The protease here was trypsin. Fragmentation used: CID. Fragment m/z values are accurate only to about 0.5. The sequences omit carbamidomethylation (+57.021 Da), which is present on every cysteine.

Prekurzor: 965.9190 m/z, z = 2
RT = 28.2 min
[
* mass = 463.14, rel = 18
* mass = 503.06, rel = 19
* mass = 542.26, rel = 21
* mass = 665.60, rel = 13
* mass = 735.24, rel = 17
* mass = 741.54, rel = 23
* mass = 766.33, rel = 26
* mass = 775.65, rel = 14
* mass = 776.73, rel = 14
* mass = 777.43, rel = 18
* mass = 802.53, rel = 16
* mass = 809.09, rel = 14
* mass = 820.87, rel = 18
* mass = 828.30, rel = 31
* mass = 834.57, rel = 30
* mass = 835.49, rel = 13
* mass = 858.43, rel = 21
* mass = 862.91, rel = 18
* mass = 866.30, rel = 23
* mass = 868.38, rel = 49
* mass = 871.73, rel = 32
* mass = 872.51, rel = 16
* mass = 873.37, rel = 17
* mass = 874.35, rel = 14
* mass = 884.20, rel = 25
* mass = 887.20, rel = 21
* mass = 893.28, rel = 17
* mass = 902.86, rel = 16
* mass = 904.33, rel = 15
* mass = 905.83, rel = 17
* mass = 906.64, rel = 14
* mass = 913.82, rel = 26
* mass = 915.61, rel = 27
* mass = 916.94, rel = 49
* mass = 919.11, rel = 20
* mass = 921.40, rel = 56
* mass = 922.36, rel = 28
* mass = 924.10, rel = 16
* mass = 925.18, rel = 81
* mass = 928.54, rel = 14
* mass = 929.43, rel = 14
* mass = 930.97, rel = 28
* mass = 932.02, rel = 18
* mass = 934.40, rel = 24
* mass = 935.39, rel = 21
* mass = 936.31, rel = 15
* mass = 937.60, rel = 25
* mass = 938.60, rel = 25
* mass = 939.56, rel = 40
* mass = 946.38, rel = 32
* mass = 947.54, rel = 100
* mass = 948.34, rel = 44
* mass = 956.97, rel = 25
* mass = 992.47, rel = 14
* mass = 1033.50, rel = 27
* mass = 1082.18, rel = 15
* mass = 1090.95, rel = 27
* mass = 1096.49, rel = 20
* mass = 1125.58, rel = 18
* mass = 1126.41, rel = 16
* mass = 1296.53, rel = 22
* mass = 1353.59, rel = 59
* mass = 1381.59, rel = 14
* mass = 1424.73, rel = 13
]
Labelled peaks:
- 1353.59: y15
- 921.40: y9
- 871.73: y20^2+
- 828.30: y19^2+
- 834.57: y8
- 922.36: y9 isotope
- 915.61: y21^2+
- 956.97: prec-H2O^2+
- 741.54: y17^2+
- 1296.53: y14
- 777.43: y7
- 1125.58: y11
- 1126.41: y11 isotope
- 904.33: y9-NH3
- 992.47: b13-H2O
- 1424.73: y16
- 835.49: y8 isotope
Best candidate: TSSSSGAGGGGGFSGGGNNM(+15.99)LR
Est. probability: 0.99
Error: -0.0 ppm; Matched intensity: 28%; Bonds covered: 11 of 21; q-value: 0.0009; Neutral mass: 1929.823 Da; Order taken from the database: G12-F13, G16-R22